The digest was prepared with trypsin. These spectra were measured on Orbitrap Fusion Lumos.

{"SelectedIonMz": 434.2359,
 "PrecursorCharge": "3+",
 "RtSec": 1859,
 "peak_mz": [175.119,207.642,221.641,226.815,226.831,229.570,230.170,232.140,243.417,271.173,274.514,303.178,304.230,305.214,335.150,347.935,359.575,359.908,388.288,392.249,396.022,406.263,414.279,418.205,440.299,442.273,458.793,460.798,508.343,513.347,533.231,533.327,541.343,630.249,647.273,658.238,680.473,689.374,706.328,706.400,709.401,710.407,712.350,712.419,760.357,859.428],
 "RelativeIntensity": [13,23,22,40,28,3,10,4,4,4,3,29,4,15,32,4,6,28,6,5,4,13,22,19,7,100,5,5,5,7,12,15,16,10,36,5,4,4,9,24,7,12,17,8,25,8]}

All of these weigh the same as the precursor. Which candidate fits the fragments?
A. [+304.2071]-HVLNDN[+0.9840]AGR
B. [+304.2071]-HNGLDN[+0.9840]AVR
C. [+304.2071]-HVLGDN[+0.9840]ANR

A

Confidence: confident, 99%
Peaks accounted for: 175.12: y1; 221.64: b1²⁺; 232.14: y2; 271.17: b2²⁺; 303.18: y3; 305.21: cleaved tag; 414.28: a1; 418.21: y4; 442.27: b1; 513.35: a2; 533.23: y5; 541.34: b2; 630.25: y6-NH3; 647.27: y6; 760.36: y7; 859.43: y8